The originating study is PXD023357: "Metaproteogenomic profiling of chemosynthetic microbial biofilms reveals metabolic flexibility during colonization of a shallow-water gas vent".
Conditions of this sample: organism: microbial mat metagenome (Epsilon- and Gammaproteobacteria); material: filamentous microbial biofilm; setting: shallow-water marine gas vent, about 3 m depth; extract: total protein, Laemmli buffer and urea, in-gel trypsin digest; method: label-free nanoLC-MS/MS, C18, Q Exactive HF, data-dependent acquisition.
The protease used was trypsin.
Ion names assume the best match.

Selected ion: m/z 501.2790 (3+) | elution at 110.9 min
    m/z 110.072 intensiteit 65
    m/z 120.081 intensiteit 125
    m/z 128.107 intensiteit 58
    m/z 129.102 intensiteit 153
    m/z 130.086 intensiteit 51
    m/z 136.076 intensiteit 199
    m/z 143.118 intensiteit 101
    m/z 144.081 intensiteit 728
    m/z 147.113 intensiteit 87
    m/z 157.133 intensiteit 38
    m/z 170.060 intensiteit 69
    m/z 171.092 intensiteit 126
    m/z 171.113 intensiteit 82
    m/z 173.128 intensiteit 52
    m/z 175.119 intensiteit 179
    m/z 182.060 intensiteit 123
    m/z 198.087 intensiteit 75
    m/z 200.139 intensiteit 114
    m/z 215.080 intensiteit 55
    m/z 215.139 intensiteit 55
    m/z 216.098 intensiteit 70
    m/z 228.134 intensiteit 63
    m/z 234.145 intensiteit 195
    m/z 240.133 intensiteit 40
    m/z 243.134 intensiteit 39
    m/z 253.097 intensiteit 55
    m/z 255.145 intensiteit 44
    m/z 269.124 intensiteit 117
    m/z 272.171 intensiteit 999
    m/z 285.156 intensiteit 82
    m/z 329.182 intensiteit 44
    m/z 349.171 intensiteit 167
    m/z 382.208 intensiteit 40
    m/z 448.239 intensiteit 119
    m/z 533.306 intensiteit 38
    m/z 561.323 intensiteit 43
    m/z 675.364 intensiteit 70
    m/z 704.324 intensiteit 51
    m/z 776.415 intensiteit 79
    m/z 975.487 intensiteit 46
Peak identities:
y_2 234.15
y_3 349.17
y_1-H2O 129.10
y_4 448.24
a_2 143.12
y_1 147.11
b_2 171.11
b_3 285.16
y_7 776.42
int GGT-H2O 198.09
int GGT 216.10
y_6 675.36
int IGG 228.13
y_1-NH3 130.09
y_6-H2O 2+ 329.18
y_5 561.32
Rank 1: VANIGGTITNIVN(+0.98)SK - very strong, 99%
Chemical formula: C64H112N18O23 | Monoisotopic mass: 1500.8148 Da | Error: +0.3 ppm | Intensity explained: 30% | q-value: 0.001 | Measured neutral mass: 1500.815 Da